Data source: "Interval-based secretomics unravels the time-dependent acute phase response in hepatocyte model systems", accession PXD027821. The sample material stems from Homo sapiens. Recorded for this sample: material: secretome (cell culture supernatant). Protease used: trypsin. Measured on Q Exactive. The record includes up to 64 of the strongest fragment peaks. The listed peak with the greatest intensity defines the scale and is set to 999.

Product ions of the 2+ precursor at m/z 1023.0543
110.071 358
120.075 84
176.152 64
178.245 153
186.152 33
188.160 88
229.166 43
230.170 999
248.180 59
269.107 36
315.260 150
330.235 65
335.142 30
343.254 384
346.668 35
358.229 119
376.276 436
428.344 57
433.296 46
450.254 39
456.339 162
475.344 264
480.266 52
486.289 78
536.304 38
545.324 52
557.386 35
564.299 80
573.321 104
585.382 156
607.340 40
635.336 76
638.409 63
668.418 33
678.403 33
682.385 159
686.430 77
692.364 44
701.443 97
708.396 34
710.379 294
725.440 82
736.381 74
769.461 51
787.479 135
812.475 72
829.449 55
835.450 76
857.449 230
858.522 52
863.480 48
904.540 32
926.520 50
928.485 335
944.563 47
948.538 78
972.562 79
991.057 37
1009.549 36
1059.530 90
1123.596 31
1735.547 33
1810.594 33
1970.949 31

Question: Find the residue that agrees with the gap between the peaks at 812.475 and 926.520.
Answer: The gap amounts to 114.045; the matching residue is asparagine (N) at residue mass 114.043.

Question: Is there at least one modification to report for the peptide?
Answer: Yes, the peptide bears a TMT 6/10/11-plex tag on the N-terminus, oxidation on M8 and a TMT 6/10/11-plex tag on K14.

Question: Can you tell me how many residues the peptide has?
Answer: A total of 14 residues.

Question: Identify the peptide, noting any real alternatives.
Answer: (+229.16)-LIETTANM(+15.99)NSSYVK(+229.16)
Conf.: very high
Other possibilities: none

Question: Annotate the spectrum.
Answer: 230.170 -> tag ion, 376.276 -> y(1), 343.254 -> b(1), 475.344 -> y(2), 456.339 -> b(2), 585.382 -> b(3), 315.260 -> a(1), 787.479 -> b(5), 725.440 -> y(4), 972.562 -> b(7), 686.430 -> b(4), 812.475 -> y(5), 638.409 -> y(3), 428.344 -> a(2), 858.522 -> b(6), 769.461 -> b(5)-H2O, 926.520 -> y(6), 944.563 -> a(7), 991.057 -> parent-CH4SO++, 1009.549 -> y(7)-CH4SO, 557.386 -> a(3), 668.418 -> b(4)-H2O, 1123.596 -> y(8)-CH4SO

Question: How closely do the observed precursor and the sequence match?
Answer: Expected m/z 1023.0531; deviation +1.2 ppm.

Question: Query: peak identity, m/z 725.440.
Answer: The m/z 725.440 peak is y(4), meaning the last 4 residues (SYVK), charge 1+.

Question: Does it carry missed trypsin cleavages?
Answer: Count: 0.